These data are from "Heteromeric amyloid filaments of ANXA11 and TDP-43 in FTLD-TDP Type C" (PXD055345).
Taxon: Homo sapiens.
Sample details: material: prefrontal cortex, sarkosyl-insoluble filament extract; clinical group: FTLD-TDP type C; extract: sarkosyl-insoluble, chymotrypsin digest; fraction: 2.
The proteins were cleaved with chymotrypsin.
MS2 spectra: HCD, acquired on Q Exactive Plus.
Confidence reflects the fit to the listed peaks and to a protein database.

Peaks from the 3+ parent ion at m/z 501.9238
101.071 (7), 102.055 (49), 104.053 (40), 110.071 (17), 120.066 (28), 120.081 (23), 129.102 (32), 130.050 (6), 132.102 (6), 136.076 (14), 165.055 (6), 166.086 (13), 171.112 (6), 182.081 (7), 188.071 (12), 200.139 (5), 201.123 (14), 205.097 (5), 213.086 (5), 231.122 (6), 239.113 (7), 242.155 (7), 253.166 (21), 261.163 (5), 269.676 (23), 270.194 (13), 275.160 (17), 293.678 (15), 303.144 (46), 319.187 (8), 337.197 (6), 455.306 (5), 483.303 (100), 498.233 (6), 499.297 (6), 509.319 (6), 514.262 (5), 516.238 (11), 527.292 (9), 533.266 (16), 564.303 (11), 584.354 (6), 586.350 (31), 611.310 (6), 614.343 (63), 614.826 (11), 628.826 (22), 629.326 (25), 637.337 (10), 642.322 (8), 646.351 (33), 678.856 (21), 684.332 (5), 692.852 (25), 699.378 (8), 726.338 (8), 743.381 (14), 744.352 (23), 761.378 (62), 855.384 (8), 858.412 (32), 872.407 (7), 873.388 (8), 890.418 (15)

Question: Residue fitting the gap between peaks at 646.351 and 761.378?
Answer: The gap equals 115.027 and corresponds to aspartate (D), which has a residue mass of 115.027.

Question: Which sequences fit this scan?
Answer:
#1 IRVNMEDLREQT (very strong)

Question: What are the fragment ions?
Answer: 101.071 -> imm Q; 102.055 -> y(1)-H2O+; 104.053 -> imm M; 120.066 -> y(1)+; 242.155 -> b(4)++; 253.166 -> b(2)-NH3+; 270.194 -> b(2)+; 455.306 -> a(4)+; 483.303 -> b(4)+; 514.262 -> EDLR internal; 516.238 -> y(4)-NH3+; 527.292 -> LREQ internal; 533.266 -> y(4)+; 564.303 -> b(9)++; 586.350 -> a(5)+; 614.343 -> b(5)+; 628.826 -> b(10)++; 629.326 -> y(5)-NH3+; 646.351 -> y(5)+; 684.332 -> b(11)-NH3++; 692.852 -> b(11)++; 743.381 -> b(6)+; 744.352 -> y(6)-NH3+; 761.378 -> y(6)+; 858.412 -> b(7)+; 872.407 -> y(7)-H2O+; 873.388 -> y(7)-NH3+; 890.418 -> y(7)+